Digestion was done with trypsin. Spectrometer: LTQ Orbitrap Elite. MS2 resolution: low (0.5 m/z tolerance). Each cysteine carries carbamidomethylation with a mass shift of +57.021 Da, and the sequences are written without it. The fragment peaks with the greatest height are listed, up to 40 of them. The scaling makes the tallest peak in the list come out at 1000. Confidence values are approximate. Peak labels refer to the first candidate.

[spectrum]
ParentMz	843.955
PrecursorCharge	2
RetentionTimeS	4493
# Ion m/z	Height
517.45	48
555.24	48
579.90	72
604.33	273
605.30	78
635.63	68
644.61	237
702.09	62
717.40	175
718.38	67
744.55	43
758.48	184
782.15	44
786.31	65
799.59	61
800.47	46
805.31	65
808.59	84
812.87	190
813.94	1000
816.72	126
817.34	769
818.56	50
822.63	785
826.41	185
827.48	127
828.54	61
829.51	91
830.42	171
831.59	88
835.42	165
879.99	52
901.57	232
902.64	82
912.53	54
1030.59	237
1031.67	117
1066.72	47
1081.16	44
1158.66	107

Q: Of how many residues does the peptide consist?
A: The peptide has 14 residues.

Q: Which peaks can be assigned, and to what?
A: 517.45: y4; 604.33: y5; 717.40: y6; 830.42: y7; 901.57: y8; 1030.59: y9; 1158.66: y10; 579.90: y10++; 644.61: y11++; 702.09: y12++; 786.31: b6; 758.48: y13++ or a6; 605.30: y5 isotope; 718.38: y6 isotope; 831.59: y7 isotope; 902.64: y8 isotope; 1031.67: y9 isotope

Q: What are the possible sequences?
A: [Carbamyl]-QLDEKEALISQLTR
Reliability: 85%

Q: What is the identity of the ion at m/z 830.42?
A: m/z: 830.42 | Ion: y7 | Description: the last 7 residues (LISQLTR), charge 1+